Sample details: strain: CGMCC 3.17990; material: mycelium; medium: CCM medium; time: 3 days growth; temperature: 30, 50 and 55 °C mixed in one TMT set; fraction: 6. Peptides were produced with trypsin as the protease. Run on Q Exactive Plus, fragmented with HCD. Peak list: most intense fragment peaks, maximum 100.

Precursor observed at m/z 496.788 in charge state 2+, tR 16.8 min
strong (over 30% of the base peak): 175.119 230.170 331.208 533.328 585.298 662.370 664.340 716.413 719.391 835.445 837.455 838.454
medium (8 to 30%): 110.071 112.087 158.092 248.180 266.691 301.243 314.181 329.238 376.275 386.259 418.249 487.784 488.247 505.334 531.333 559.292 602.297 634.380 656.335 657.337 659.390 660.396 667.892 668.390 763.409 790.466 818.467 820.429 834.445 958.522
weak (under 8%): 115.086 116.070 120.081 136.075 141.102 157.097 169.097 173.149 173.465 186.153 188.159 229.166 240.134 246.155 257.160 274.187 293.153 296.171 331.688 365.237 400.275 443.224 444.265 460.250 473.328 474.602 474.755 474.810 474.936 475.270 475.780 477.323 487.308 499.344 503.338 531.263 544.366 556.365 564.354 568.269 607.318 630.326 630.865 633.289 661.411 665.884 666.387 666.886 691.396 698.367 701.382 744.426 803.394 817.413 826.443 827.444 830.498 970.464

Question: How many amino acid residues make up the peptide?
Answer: Number of residues: 7.

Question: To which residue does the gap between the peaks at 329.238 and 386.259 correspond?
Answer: For a gap of 57.021, the match is glycine (G), with residue mass 57.021.

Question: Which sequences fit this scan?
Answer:
#1 [TMT6plex]-VGFEGVR	0.99

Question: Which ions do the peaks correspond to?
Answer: 112.087 is imm. R-NH3, 120.081 is imm. F, 158.092 is y1-NH3, 175.119 is y1, 230.170 is whole tag, 257.160 is y2-NH3, 274.187 is y2, 301.243 is a1, 314.181 is y3-NH3, 329.238 is b1, 331.208 is y3, 386.259 is b2, 443.224 is y4-NH3, 460.250 is y4, 487.784 is prec-H2O^2+, 505.334 is a3, 533.328 is b3, 607.318 is y5, 662.370 is b4, 664.340 is y6, 691.396 is a5, 701.382 is b5-H2O, 719.391 is b5, 790.466 is a6, 818.467 is b6